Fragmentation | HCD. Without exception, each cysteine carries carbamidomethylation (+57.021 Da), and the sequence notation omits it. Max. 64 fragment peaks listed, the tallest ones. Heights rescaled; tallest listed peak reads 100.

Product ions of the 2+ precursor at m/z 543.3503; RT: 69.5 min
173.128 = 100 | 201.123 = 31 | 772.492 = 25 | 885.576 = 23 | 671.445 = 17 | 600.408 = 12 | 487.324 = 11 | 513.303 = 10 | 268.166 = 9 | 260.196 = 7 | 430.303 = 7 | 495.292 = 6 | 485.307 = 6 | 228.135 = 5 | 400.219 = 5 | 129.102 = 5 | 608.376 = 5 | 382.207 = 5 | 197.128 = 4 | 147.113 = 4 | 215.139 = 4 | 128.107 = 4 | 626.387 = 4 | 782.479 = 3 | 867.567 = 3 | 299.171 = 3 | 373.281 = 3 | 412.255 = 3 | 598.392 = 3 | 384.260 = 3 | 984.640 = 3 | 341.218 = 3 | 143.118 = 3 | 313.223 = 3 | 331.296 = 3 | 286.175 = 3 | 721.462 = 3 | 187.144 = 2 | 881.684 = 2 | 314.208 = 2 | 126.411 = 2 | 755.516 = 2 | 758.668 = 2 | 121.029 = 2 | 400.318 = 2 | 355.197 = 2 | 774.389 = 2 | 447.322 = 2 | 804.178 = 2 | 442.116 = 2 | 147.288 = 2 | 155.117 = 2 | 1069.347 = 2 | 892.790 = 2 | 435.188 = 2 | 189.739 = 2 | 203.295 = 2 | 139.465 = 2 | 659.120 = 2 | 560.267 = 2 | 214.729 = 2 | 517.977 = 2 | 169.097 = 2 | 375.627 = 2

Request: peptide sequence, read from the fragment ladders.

The precursor's neutral mass is 1084.686 Da, given m/z 543.3503 and charge 2+.

y-ion series, C-terminus onward, starting at 19.018 (water plus a proton):
y1 147.113: +128.095 = K
y2 260.196: +113.083 = L/I
y3 373.281: +113.085 = L/I
y4 430.303: +57.022 = G
y5 487.324: +57.021 = G
y6 600.408: +113.084 = L/I
y7 671.445: +71.037 = A
y8 772.492: +101.047 = T
y9 885.576: +113.084 = L/I
y10 984.640: +99.064 = V
Taking the last y ion from MH+ leaves 101.05 = T

b series, read from the N-terminus, beginning at a proton (1.007):
b2 201.123: +200.116 = possibly L/I + S, or T + V (order not shown)
b3 314.208: +113.085 = L/I

Spectrum assigned to TVLTALGGILK (calc. 1084.686 Da). These steps cannot tell L from I.

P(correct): 99%
Annotation: y1 at 147.113 | y2 at 260.196 | y3 at 373.281 | y4 at 430.303 | y5 at 487.324 | y6 at 600.408 | y7 at 671.445 | y8 at 772.492 | y9 at 885.576 | y10 at 984.640 | b2 at 201.123 | b3 at 314.208 | y1-18 at 129.102 | y9-18 at 867.567 | a2 at 173.128 | int. LT-28 at 187.144 | int. LT-18 at 197.128 | int. LT at 215.139 | int. LGG at 228.135 | int. LTA-18 at 268.166 | int. LTA at 286.175 | int. ALGG at 299.171 | int. LGGI at 341.218